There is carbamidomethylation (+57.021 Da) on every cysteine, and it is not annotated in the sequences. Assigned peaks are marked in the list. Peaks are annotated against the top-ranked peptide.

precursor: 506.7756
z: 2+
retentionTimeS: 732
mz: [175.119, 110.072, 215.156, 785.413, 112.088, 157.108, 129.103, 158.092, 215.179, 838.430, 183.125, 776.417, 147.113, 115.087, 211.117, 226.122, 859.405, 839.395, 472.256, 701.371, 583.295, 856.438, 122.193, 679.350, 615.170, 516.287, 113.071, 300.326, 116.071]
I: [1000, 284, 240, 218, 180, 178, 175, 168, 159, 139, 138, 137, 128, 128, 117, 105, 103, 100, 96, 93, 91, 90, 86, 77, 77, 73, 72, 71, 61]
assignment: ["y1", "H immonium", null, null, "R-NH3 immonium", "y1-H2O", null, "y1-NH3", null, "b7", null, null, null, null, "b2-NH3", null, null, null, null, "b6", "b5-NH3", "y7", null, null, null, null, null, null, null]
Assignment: RAPQFTHR
Probability correct: 98%
Formula: C44H69N17O11
Calculated monoisotopic mass: 1011.5362 Da
Precursor error: +0.4 ppm
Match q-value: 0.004
Protein match: Probable enoyl-CoA hydratase EchA8 (echA8, P9WNN9)
Position in protein: 250-257
Organism: Mycobacterium tuberculosis
Residues whose order the peaks leave open: A2-T6

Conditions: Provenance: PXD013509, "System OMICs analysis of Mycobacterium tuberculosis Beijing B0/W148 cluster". Organism of origin: Mycobacterium tuberculosis. Recorded for this sample: material: cells; medium: Middlebrook 7H9 with OADC; extract: whole-cell lysate, in-gel trypsin digest. The digesting enzyme was trypsin. Mass spectrometer: Q Exactive.